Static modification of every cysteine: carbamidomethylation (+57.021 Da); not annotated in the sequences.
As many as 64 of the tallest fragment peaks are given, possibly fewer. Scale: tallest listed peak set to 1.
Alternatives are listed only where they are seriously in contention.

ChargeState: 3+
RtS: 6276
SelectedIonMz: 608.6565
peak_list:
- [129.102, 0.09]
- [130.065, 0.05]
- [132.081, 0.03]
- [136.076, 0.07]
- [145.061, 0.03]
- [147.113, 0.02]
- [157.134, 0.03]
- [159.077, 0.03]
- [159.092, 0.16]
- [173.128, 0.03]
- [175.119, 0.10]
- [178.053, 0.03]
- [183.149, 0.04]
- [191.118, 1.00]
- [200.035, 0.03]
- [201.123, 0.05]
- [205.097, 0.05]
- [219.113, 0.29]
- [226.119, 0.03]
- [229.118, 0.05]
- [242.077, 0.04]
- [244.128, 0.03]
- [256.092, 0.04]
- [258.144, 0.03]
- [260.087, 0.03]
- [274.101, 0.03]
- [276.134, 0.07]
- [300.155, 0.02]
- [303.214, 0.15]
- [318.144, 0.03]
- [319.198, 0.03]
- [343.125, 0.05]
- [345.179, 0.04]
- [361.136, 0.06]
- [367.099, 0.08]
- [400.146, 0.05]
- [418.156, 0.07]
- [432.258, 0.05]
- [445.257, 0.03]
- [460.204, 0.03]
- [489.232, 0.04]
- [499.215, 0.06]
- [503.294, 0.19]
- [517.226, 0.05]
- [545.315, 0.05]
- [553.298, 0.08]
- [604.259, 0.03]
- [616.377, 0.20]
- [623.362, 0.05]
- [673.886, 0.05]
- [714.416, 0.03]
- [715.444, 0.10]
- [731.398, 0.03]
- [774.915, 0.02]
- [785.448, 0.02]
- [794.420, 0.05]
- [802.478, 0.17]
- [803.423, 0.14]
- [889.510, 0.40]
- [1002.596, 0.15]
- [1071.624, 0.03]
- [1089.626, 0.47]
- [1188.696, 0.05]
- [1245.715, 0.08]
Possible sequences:
#1 AFGSDTGVSLSSVIAEKR (0.99)
Mods: none
Precursor mass error: +2.8 ppm
Share of listed intensity explained: 78%
From protein: Mitochondrial RNA binding complex 1 subunit (LtaPh_3327400, A0A640KWS6)
Location: 563-580
Assignments: y1 = 175.119; y2 = 303.214; y3 = 432.258; y4 = 503.294; y5 = 616.377; y6 = 715.444; y7 = 802.478; y8 = 889.510; y8^2+ = 445.257; y9 = 1002.596; y10 = 1089.626; y10^2+ = 545.315; y11 = 1188.696; y12 = 1245.715; y12^2+ = 623.362; y13^2+ = 673.886; y14^2+ = 731.398; y15^2+ = 774.915; y16^2+ = 803.423; b2 = 219.113; b3 = 276.134; y7-NH3 = 785.448; y10-H2O = 1071.624; y16-H2O^2+ = 794.420; a2 = 191.118; internal GS = 145.061; internal TG = 159.077; internal SL-CO = 173.128; internal SL = 201.123; internal FG = 205.097; internal GVS-H2O = 226.119; internal GSD-H2O = 242.077; internal GVS = 244.128; internal DTG-H2O = 256.092; internal EK = 258.144; internal GSD = 260.087; internal DTG = 274.101; internal TGVS = 345.179; internal GSDT = 361.136

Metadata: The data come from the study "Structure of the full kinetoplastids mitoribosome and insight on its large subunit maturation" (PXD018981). The study's record names Leishmania tarentolae and Trypanosoma cruzi cruzi. Proteolysis was carried out with trypsin. The spectra come from Q Exactive, and fragmentation was by HCD.